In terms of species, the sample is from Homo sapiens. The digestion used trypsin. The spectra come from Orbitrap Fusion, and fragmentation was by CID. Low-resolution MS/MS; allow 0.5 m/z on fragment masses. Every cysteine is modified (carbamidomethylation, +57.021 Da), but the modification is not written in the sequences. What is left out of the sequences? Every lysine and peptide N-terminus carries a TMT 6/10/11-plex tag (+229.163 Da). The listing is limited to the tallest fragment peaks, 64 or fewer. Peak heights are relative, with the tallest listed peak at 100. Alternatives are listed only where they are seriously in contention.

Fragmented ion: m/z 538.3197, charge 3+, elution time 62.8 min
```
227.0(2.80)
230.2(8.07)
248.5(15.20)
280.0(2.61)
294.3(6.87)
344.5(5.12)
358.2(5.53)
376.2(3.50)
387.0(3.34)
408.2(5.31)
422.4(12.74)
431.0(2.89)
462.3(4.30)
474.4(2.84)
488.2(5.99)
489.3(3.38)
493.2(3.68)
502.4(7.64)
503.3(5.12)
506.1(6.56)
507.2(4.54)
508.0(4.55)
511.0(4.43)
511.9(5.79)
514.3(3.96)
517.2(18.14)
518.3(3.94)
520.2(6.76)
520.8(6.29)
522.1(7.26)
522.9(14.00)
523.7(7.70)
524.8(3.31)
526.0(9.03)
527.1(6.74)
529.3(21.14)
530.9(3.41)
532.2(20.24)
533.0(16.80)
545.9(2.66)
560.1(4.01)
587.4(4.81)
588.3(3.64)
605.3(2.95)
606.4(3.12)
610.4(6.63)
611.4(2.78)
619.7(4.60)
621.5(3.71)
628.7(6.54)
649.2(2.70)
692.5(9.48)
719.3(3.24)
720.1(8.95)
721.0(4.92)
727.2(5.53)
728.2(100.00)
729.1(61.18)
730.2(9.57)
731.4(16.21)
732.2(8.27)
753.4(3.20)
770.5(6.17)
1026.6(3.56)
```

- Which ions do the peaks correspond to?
  y1 376.2 | y4 770.5 | y6 1026.6 | b1 587.4 | b3 2+ 422.4 | b4 2+ 502.4 | b5 2+ 545.9

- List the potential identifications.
  KQQCSFK (almost certain, 99%)

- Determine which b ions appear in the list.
  b1, b3, b4 and b5.